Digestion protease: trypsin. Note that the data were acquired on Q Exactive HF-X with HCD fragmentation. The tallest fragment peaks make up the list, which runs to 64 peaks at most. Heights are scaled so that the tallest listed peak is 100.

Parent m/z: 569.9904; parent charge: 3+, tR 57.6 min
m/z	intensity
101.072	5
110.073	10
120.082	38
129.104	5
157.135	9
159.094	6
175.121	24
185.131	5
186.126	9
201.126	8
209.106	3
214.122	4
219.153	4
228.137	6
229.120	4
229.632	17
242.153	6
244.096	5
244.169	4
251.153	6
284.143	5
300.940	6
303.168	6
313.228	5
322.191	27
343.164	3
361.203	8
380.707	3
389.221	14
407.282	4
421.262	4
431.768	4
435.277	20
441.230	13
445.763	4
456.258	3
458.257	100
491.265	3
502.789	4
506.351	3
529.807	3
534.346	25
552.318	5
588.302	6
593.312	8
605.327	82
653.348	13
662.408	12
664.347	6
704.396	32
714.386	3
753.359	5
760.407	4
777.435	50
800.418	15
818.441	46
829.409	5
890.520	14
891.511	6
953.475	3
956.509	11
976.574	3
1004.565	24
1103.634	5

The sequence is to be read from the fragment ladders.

A neutral mass of 1706.949 Da follows from the precursor at m/z 569.9904 with charge 3+.

y ions: C-terminus first, starting mass water plus a proton (19.018):
y1 175.121: +156.103 = R
y2 361.203: +186.082 = W
y3 458.257: +97.054 = P
y4 605.327: +147.070 = F
y5 704.396: +99.069 = V
y6 818.441: +114.045 = N
Step from the final y ion to the whole peptide (MH+): 889.52 = a gap, not read here

The b series goes from the N-terminus, and its starting value is a proton (1.007):
b2 185.131: +184.124 = a mass that would fit A + L/I
b3 322.191: +137.060 = H
b4 435.277: +113.086 = L/I
b5 534.346: +99.069 = V
b6 662.408: +128.062 = Q
b7 777.435: +115.027 = D
b8 890.520: +113.085 = L/I
b9 1004.565: +114.045 = N
b10 1103.634: +99.069 = V

The steps fix [184.124]HLVQDLNVFPWR, where a mass stands for residues that they leave open. Leu and Ile weigh the same, so both are written L.

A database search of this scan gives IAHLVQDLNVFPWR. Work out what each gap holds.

184.124 = IA (calculated 184.121)
The peptide's calculated mass is 1706.926 Da.

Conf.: high, 99%
Explained peaks: y3+ = 458.257, y4+ = 605.327, b7+ = 777.435, y6+ = 818.441, immonium F = 120.082, y5+ = 704.396, b3+ = 322.191, b5+ = 534.346, y1+ = 175.121, b9+ = 1004.565, b4+ = 435.277, y3++ = 229.632, b7++ = 389.221, b8+ = 890.520, y3-NH3+ = 441.230, b6+ = 662.408, immonium H = 110.073, a2+ = 157.135, internal NV-CO = 186.126, y2+ = 361.203, internal DL-CO = 201.126, y4-NH3+ = 588.302, y4++ = 303.168, immonium W = 159.094, internal VQ = 228.137, internal HL = 251.153, b2+ = 185.131, internal QD = 244.096, b10++ = 552.318, immonium Q = 101.072, b10+ = 1103.634, internal PW = 284.143, internal NV = 214.122, internal DL = 229.120, a4+ = 407.282, b8++ = 445.763, internal AHLV = 421.262, b7-NH3+ = 760.407, b9++ = 502.789, internal VQD = 343.164, b7-NH3++ = 380.707, a5+ = 506.351, internal AH = 209.106, a9+ = 976.574